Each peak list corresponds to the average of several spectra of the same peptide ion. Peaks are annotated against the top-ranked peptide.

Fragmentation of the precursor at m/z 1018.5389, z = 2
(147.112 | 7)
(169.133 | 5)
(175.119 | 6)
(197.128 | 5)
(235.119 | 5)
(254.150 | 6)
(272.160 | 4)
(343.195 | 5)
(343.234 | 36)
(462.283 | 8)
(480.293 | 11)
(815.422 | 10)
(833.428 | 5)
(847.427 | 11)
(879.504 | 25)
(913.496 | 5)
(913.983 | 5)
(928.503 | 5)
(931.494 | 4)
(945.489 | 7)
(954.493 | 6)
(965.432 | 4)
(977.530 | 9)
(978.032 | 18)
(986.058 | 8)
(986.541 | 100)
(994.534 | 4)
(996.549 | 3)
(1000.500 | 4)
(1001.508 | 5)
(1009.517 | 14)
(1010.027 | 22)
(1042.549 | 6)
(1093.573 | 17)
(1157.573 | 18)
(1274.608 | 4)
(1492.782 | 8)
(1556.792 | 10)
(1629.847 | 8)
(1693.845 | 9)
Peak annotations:
| m/z | ion |
|---|---|
| 147.112 | y1 |
| 343.234 | y3 |
| 480.293 | y4 |
| 879.504 | y8 |
| 994.534 | y9 |
| 815.422 | b7 |
| 928.503 | b8 |
| 1042.549 | b9 |
| 1157.573 | b10 |
| 1556.792 | b14 |
| 1693.845 | b15 |
| 847.427 | b15^2+ |
| 945.489 | b17^2+ |
| 462.283 | y4-18 |
| 931.494 | y17-18^2+ |
| 1093.573 | b10-64 |
| 1492.782 | b14-64 |
| 1629.847 | b15-64 |
| 986.541 | prec-64^2+ |
| 1010.027 | prec-17^2+ |
| 169.133 | internal-PV-28 |
| 197.128 | internal-PV |
| 235.119 | internal-HP |
| 254.150 | internal-GTL-18 |
| 272.160 | internal-GTL |
| 343.195 | internal-TLQ |
Sequence: RNM[Oxidation]INVALNN[Deamidated]GTLQHPVK
Certainty: 90%
Alternatives: n/a
Modified residues: oxidation on M3 and deamidation on N10; Calculated monoisotopic mass: 2035.0633 Da; Matched intensity: 79%; Species: Escherichia coli

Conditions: The sample is from Escherichia coli. The experiment used HCD for fragmentation.